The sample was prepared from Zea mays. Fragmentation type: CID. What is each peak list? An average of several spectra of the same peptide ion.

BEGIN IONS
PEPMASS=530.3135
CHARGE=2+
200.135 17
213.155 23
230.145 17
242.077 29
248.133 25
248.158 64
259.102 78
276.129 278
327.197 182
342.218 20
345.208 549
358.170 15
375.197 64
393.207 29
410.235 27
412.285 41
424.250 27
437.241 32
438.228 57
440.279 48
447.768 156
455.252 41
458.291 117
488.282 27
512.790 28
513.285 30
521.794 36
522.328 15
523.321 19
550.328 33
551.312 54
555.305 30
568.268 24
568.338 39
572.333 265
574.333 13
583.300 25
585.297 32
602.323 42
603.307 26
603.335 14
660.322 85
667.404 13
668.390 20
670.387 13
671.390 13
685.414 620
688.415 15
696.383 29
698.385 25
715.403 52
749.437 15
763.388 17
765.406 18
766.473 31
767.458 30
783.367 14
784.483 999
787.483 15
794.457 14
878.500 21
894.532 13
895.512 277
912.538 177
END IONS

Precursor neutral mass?
1058.612 Da, calculated as (m/z − 1.00728) × 2.

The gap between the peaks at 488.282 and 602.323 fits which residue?
The residue mass of asparagine (N) is 114.043, which matches the gap of 114.041.

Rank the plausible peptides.
FQVLNIPTK
Confidence in the match: 0.99

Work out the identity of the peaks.
248.158: y2
345.208: y3
458.291: y4
572.333: y5
685.414: y6
784.483: y7
912.538: y8
276.129: b2
375.197: b3
488.282: b4
602.323: b5
715.403: b6
230.145: y2-18
327.197: y3-18
440.279: y4-18
555.305: y5-17
667.404: y6-18
668.390: y6-17
766.473: y7-18
767.458: y7-17
894.532: y8-18
447.768: y8-18^2
259.102: b2-17
358.170: b3-17
585.297: b5-17
698.385: b6-17
248.133: a2
574.333: a5
521.794: parent-17^2
213.155: internal VL
455.252: internal QVLN
603.335: b5+i